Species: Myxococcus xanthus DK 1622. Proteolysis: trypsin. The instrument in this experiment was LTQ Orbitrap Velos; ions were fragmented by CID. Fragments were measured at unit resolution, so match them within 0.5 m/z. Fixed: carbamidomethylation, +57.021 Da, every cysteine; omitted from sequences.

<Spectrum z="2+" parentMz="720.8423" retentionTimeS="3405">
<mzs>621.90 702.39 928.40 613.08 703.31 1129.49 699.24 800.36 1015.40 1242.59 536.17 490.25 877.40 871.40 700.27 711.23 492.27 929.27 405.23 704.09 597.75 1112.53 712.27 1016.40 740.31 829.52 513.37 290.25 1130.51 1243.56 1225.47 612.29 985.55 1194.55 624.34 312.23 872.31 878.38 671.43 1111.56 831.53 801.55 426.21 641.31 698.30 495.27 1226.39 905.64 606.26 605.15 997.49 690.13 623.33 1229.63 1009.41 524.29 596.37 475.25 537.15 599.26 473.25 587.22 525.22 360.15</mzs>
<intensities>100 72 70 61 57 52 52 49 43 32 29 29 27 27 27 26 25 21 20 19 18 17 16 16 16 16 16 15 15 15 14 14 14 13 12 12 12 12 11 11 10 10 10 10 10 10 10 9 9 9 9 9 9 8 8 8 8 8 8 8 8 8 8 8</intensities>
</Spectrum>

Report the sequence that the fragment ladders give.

A neutral mass of 1439.670 Da follows from the precursor at m/z 720.8423 with charge 2+.

y series, reading in from the C-terminus, initial value water plus a proton (19.018):
y2 290.25: +271.23 = a mass that would fit D + R
y3 405.23: +114.98 = D
y4 536.17: +130.94 = M
y5 699.24: +163.07 = Y
y6 800.36: +101.12 = T
y7 871.40: +71.04 = A
y8 928.40: +57.00 = G
y9 1015.40: +87.00 = S
y10 1129.49: +114.09 = N
y11 1242.59: +113.10 = L/I
Beyond the last y ion, up to the whole peptide (MH+): 198.09 = a mass that would fit P + T, or V + V

The b-ion series, read from the N-terminus, with a start of 1.007 (one proton):
b? 312.23: +311.22 = a gap, left open
b? 426.21: +113.98 = N
b? 513.37: +87.16 = S
b? 641.31: +127.94 = a mass that would fit K/Q, or A + G
b? 905.64: +264.33 = a mass that would fit T + Y

So far the sequence reads (198.09 Da)LNSGATYMD(271.23 Da), with masses in place of the unread parts. I and L are not distinguished.

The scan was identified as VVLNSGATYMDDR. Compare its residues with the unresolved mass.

- VV: calculated 198.137, observed 198.09
- DR: calculated 271.128, observed 271.23
Total: 1439.671 Da calculated, 1439.670 Da from the precursor.

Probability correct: 99%
Fragment matches: 290.25 y2; 405.23 y3; 536.17 y4; 699.24 y5; 800.36 y6; 871.40 y7; 928.40 y8; 1015.40 y9; 1129.49 y10; 1242.59 y11; 621.90 y11^2; 671.43 y12^2; 312.23 b3; 426.21 b4; 513.37 b5; 641.31 b7; 905.64 b9; 495.27 b5-18; 623.33 b7-18; 624.34 b7-17; 537.15 y4 iso1; 700.27 y5 iso1; 801.55 y6 iso1; 872.31 y7 iso1; 929.27 y8 iso1; 1016.40 y9 iso1; 1130.51 y10 iso1; 1243.56 y11 iso1